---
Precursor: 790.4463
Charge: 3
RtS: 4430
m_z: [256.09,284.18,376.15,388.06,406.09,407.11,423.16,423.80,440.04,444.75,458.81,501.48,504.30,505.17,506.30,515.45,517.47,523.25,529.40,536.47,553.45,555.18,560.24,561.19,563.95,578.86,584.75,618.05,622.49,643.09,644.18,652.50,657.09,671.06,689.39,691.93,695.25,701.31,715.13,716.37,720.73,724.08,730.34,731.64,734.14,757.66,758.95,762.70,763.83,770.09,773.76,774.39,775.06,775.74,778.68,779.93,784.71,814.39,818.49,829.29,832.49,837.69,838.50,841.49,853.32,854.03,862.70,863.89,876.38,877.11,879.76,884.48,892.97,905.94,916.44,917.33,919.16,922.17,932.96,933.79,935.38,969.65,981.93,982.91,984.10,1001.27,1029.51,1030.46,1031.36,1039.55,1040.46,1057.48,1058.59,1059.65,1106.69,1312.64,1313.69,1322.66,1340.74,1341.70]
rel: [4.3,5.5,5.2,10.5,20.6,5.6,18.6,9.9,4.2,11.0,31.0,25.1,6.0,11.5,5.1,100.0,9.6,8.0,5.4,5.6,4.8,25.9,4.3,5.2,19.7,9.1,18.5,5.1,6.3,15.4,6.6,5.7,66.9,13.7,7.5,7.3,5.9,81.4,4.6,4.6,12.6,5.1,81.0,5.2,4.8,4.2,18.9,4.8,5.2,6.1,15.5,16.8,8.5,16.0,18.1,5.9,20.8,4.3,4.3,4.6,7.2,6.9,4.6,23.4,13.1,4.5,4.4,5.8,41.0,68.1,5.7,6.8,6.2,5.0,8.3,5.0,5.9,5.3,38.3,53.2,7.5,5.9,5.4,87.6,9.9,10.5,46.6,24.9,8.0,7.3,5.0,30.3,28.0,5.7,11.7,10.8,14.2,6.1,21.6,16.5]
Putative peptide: [+229.1629]-K[+229.1629]EEAIPWPGTLAIVHSY
Probability: 0.99
Alternatives: none in contention
Calculated monoisotopic mass: 2368.3197 Da
Precursor error: -1.1 ppm
Share of listed intensity explained: 52%
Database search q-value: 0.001
From protein: PHD finger protein 21A (PHF21A, Q96BD5)
Location: 539-555
Neutral mass: 2368.317 Da
Termini: one end was not made by the enzyme
What each peak is: 406.09 = y3, 505.17 = y4, 689.39 = y6, 1057.48 = y10, 529.40 = y10 2+, 622.49 = y11 2+, 1340.74 = y12, 671.06 = y12 2+, 423.16 = b3 2+, 916.44 = b4, 458.81 = b4 2+, 1029.51 = b5, 515.45 = b5 2+, 563.95 = b6 2+, 1312.64 = b7, 657.09 = b7 2+, 876.38 = b12 2+, 932.96 = b13 2+, 982.91 = b14 2+, 701.31 = b15 3+, 730.34 = b16 3+, 388.06 = y3-H2O, 407.11 = y3 isotope, 506.30 = y4 isotope, 917.33 = b4 isotope, 1030.46 = b5 isotope, 1341.70 = y12 isotope

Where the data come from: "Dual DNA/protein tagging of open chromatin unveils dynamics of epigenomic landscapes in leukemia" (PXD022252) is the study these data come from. The origin of the sample is Homo sapiens. Protease used: trypsin. Fragmentation: CID; instrument: LTQ Orbitrap. Fragment m/z values are accurate only to about 0.5.